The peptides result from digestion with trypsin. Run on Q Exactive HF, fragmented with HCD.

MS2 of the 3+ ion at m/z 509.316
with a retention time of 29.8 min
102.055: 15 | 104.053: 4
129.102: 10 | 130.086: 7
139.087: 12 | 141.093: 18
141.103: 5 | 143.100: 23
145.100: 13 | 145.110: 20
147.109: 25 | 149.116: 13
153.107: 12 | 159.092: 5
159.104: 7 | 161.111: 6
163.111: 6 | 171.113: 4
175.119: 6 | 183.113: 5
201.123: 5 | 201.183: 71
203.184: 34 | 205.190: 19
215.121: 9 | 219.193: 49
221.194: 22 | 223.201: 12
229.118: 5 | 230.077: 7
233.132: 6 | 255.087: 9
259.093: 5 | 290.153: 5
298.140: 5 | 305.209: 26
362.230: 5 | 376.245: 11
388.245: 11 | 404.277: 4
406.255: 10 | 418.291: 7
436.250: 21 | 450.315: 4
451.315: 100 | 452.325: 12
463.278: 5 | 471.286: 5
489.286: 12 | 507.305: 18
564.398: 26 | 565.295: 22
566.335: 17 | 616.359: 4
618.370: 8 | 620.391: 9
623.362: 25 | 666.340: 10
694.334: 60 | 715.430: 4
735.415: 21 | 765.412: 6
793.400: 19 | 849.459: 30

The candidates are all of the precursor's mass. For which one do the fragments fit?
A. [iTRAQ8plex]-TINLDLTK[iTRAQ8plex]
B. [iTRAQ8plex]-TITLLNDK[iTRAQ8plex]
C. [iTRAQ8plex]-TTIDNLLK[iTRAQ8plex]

It is C, [iTRAQ8plex]-TTIDNLLK[iTRAQ8plex]. A count of matched b and y ions gives 2 for A, 4 for B and 7 for C.

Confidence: 99%
Fragment ions:
  305.209 whole tag
  406.255 b1
  451.315 y1
  507.305 b2
  564.398 y2
  620.391 b3
  735.415 b4
  849.459 b5